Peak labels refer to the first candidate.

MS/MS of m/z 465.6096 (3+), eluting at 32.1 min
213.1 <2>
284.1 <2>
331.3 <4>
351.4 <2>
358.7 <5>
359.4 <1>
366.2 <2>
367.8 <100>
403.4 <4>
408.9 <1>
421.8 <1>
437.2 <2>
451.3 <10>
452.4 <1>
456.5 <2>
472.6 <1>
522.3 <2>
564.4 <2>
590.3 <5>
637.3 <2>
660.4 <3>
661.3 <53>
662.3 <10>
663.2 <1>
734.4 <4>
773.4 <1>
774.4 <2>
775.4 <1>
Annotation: b4 2+ = 331.3, y4-H2O 2+ = 358.7, y4 2+ = 367.8, y5 2+ = 403.4, b6 2+ = 437.2, y1 = 451.3, y1 iso1 = 452.4, y2 = 522.3, b3 = 590.3, b4 = 661.3, b4 iso1 = 662.3, y4 = 734.4
Putative IDs: {"[TMTpro]-GEVAPDAK[TMTpro]": 0.99}
Modifications: a TMTpro tag on the N-terminus and a TMTpro tag on K8
Formula: C49[13C]14H105N11[15N]4O19
Explained intensity: 89%
Cleavages seen: 4 of 7
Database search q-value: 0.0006
Source protein: Galectin-1 (LGALS1, P09382)
Location: 22-29
Protein's organism: Homo sapiens
Precursor neutral mass: 1393.807 Da

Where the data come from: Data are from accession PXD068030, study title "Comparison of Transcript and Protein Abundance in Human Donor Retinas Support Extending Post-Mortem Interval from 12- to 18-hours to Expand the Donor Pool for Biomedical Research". The specimen is from Homo sapiens. Recorded for this sample: material: retina (macular punch inferior to fovea); mixed in multiplex: post-mortem interval 12 h and 18 h, 7 donors; fraction: high pH fraction 20% acetonitrile. Digestion of the proteins employed trypsin. Spectra were recorded on Orbitrap Eclipse using CID fragmentation. Fragment m/z values are accurate only to about 0.5.